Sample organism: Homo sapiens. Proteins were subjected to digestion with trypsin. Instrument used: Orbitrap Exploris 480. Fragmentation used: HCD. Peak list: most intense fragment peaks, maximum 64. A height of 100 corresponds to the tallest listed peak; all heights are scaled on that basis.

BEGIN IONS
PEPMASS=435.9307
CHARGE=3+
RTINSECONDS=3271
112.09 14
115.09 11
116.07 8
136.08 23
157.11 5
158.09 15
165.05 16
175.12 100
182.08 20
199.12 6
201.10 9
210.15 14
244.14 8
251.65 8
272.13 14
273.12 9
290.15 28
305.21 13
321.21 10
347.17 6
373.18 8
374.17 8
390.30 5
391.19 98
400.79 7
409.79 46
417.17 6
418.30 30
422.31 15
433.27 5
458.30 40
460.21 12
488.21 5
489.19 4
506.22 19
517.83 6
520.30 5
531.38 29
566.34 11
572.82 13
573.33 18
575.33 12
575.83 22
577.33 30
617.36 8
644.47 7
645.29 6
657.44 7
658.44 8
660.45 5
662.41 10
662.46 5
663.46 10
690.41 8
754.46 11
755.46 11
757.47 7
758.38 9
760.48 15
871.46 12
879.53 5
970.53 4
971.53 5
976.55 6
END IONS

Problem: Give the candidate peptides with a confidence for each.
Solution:
  [TMTpro]-LLLRDTDR (0.99)

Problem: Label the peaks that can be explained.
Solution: y1 = 175.12 | y3 = 391.19 | b5 2+ = 458.30 | b1 = 418.30 | b2 = 531.38 | y2 = 290.15 | y4 = 506.22 | y1-NH3 = 158.09 | imm(R-NH3) = 112.09 | y2-H2O = 272.13 | intact tag = 305.21 | y7-NH3 = 871.46 | b7 2+ = 566.34 | y2-NH3 = 273.12 | y6-NH3 = 758.38 | y3-NH3 = 374.17 | y3-H2O = 373.18 | b4 2+ = 400.79 | b3 = 644.47 | y5-NH3 = 645.29 | y4-H2O = 488.21 | a1 = 390.30 | y1-H2O = 157.11 | y4-NH3 = 489.19

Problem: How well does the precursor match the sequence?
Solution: Theoretical m/z = 435.9318, thus error = -2.6 ppm.

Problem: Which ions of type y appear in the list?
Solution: y1, y2, y3 and y4.

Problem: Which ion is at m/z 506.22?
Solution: Ion: y4. m/z: 506.22. Corresponds to the last 4 residues (DTDR), charge 1+.